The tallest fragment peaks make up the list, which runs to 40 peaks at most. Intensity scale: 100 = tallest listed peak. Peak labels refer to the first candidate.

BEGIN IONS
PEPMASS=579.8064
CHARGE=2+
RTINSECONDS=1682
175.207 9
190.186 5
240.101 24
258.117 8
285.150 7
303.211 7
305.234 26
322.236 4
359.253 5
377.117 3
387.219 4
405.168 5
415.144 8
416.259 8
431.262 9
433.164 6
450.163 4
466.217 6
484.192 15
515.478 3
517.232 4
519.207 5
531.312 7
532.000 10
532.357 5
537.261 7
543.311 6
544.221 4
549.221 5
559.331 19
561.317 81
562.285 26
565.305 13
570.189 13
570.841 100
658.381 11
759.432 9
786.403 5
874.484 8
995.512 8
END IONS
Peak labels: y3 303.211; y4 431.262; y5 559.331; y6 658.381; y7 759.432; y8 874.484; b3 285.150; b5-NH3 484.192; b10-NH3 995.512
Interpretation: QGVDTVQQGVK
Probability: 99%
Mods: none | Precursor mass error: -5.0 ppm | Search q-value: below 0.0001 | Source protein: Glycolipid transfer protein domain-containing protein (AB1Y20_017291, A0AB34JK37) | Precursor neutral mass: 1157.598 Da | Order not shown by the fragments: Q1-V3, G9-K11

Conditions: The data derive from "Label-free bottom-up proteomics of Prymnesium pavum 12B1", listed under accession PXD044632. The sample was obtained from Prymnesium parvum. Recorded for this sample: strain: 12B1; material: lyophilized cell pellet; extract: tryptic peptides (urea/SDS lysate). Cleavage enzyme: trypsin. For these measurements the instrument was Orbitrap Fusion and fragmentation was done by CID.